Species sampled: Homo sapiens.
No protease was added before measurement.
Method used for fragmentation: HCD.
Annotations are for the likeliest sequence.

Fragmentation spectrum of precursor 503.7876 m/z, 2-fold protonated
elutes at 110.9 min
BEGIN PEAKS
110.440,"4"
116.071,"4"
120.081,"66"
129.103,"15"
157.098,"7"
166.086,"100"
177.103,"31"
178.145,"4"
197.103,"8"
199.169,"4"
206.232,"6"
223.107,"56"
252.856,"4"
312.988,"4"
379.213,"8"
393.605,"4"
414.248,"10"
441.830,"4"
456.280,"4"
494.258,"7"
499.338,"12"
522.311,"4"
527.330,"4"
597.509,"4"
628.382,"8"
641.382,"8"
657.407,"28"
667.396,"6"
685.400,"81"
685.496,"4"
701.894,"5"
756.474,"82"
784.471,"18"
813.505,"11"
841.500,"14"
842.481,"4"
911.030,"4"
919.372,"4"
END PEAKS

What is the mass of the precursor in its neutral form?
1005.561 Da, obtained as 2 × (m/z − 1.00728).

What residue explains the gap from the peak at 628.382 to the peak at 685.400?
With a residue mass of 57.021, glycine (G) matches the gap of 57.018.

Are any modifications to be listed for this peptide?
No reportable modification.

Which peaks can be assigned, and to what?
166.09 (y1+); 223.11 (y2+); 414.25 (b4+); 527.33 (b5+); 628.38 (b6+); 685.40 (b7+); 784.47 (b8+); 841.50 (b9+); 197.10 (b2-NH3+); 667.40 (b7-H2O+); 499.34 (a5+); 657.41 (a7+); 756.47 (a8+); 129.10 (int(GV-CO)); 157.10 (int(GV)); 120.08 (F immonium)

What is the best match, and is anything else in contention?
GRISITGVGF, firm

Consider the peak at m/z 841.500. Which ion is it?
The annotation at m/z 841.500 is b9+, which stands for the first 9 residues (GRISITGVG), charge 1+.